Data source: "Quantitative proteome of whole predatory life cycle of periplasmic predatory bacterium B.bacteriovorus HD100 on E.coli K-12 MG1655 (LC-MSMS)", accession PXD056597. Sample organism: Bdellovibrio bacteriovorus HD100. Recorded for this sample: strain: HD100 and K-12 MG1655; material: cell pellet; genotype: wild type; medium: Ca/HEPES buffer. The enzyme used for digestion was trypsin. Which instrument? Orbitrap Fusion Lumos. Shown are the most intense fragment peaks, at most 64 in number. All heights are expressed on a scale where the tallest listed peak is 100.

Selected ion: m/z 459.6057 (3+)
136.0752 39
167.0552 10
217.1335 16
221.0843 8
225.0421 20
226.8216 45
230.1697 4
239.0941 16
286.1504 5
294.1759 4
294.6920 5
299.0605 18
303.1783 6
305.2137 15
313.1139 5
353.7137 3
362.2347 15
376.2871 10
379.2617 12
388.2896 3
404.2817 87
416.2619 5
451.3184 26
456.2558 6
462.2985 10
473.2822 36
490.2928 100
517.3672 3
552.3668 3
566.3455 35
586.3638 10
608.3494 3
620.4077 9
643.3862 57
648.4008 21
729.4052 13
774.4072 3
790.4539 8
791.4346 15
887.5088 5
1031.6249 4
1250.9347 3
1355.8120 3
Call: (+304.21)-GQPFGLGLGAR, probability 0.99
PTMs: a TMTpro tag on the N-terminus; Elemental formula: C56[13C]7H102N16[15N]2O16; Intensity explained: 41%; Bond coverage: 8 of 10; From protein: Uncharacterized protein (Bd2391, Q6MKJ7); Protein positions: 399-409; Measured neutral mass: 1375.795 Da; Residues the ladder does not order: G9-R11
Peak identities: 286.1504: y3-NH3; 303.1783: y3; 305.2137: cleaved tag; 362.2347: b1; 416.2619: y4; 456.2558: y5-NH3; 462.2985: a2; 473.2822: y5; 490.2928: b2; 586.3638: y6; 643.3862: y7; 774.4072: b5-NH3; 790.4539: y8; 791.4346: b5; 887.5088: y9